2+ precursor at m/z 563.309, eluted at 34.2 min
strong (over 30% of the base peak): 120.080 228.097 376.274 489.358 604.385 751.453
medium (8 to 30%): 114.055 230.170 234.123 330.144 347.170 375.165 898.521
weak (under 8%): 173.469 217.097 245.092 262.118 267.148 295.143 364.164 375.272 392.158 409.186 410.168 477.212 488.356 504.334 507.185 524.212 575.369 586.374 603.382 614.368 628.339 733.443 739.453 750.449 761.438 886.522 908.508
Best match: (+42.01)-ANFFDLK(+229.16)
Estimated probability: 99%
Other contenders: none
Chemical formula: C51[13C]4H81N10[15N]O14
Calculated monoisotopic mass: 1124.6069 Da
Matched intensity: 89%
Backbone bonds with an ion: 6 of 6
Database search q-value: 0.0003
From protein: Replication factor C subunit 2 (CTHT_0009490, G0S0C1)
Organism: Chaetomium thermophilum
Neutral mass: 1124.603 Da
Assignments:
  376.274 y1
  489.358 y2
  604.385 y3
  751.453 y4
  898.521 y5
  114.055 b1
  228.097 b2
  375.165 b3
  586.374 y3-H2O
  733.443 y4-H2O
  347.170 a3
  234.123 NF-CO internal
  262.118 NF internal
  267.148 FF-CO internal
  295.143 FF internal
  409.186 NFF internal
  410.168 FFD internal
  524.212 NFFD internal
  120.080 immonium F
  230.170 tag ion

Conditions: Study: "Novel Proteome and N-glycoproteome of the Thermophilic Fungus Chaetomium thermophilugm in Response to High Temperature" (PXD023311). The sample was sourced from Thermochaetoides thermophila. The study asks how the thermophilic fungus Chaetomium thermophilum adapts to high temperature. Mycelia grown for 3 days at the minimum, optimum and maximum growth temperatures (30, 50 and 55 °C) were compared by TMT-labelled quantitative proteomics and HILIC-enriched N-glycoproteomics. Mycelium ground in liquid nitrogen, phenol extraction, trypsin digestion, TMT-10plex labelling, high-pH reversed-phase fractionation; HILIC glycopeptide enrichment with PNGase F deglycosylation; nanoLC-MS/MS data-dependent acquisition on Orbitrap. Sample conditions: strain: CGMCC 3.17990; material: mycelium; medium: CCM medium; time: 3 days growth; temperature: 30, 50 and 55 °C mixed in one TMT set; fraction: 4. Proteins were subjected to digestion with trypsin. The measurements used Q Exactive Plus as the mass spectrometer and HCD for fragmentation.